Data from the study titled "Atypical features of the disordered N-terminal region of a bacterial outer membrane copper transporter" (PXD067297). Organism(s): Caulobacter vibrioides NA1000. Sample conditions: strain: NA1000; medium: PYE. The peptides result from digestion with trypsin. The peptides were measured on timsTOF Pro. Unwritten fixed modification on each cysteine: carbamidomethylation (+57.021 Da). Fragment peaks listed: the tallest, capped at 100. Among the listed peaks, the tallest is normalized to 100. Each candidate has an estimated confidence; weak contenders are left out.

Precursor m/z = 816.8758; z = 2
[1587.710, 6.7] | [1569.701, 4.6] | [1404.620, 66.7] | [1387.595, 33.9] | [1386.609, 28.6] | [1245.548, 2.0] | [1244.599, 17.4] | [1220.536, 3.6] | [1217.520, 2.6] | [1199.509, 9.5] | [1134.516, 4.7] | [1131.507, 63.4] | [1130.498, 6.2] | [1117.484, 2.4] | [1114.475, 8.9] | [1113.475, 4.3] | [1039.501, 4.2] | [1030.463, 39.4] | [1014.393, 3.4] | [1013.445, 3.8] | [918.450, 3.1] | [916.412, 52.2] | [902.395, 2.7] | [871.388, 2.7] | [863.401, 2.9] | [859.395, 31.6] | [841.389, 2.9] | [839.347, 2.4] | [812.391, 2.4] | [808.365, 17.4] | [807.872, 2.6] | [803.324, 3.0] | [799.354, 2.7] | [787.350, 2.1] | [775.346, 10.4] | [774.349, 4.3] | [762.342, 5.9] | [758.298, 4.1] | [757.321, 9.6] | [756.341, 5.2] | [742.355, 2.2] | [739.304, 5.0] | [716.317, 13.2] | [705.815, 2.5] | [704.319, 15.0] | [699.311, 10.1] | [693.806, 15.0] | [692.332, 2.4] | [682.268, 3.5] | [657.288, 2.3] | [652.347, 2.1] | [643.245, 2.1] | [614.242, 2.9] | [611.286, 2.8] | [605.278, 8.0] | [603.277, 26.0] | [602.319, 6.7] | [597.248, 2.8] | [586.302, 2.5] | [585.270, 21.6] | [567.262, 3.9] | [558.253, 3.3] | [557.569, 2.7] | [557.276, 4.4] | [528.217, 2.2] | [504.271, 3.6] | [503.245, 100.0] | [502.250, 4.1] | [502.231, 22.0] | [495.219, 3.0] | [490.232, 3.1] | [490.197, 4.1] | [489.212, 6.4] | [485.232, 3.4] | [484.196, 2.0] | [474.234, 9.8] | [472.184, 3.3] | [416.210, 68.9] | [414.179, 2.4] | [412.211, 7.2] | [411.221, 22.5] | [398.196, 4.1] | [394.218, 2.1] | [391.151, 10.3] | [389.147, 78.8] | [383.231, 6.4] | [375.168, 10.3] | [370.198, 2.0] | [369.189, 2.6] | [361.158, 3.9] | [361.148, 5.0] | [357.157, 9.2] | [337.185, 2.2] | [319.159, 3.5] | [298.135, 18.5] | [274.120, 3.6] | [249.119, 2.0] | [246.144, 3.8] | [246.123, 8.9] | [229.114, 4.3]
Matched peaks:
* 319.159 = y3
* 416.210 = y4
* 503.245 = y5
* 602.319 = y6
* 762.342 = y7
* 859.395 = y8
* 916.412 = y9
* 1030.463 = y10
* 1131.507 = y11
* 1244.599 = y12
* 1404.620 = y13
* 229.114 = b2
* 389.147 = b3
* 502.231 = b4
* 603.277 = b5
* 774.349 = b7
* 871.388 = b8
* 1130.498 = b10
* 1217.520 = b11
* 398.196 = y4-H2O
* 485.232 = y5-H2O
* 841.389 = y8-H2O
* 1013.445 = y10-NH3
* 1114.475 = y11-NH3
* 1386.609 = y13-H2O
* 1387.595 = y13-NH3
* 693.806 = y13-H2O^2
* 585.270 = b5-H2O
* 699.311 = b6-H2O
* 756.341 = b7-H2O
* 757.321 = b7-NH3
* 1014.393 = b9-NH3
* 1113.475 = b10-NH3
* 1199.509 = b11-H2O
* 361.158 = a3
* 474.234 = a4
* 807.872 = prec-H2O^2
* 808.365 = prec-NH3^2
* 274.120 = internal-IC
* 357.157 = internal-PCV
* 375.168 = internal-CIT
* 414.179 = internal-GPCV
* 489.212 = internal-CITN
Best hit: DICITNGPCVSPDGK (99%)
Mods: only the fixed ones | Molecular formula: C66H109N19O25S2 | Theoretical neutral mass: 1631.7283 Da | Matched intensity: 76% | Backbone bonds with an ion: 11 of 14 | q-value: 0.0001 | Protein match: D-xylonolactone lactonase (xylC, Q9A9Z1) | Order not fixed by the main ion series: D1-I2, D13-K15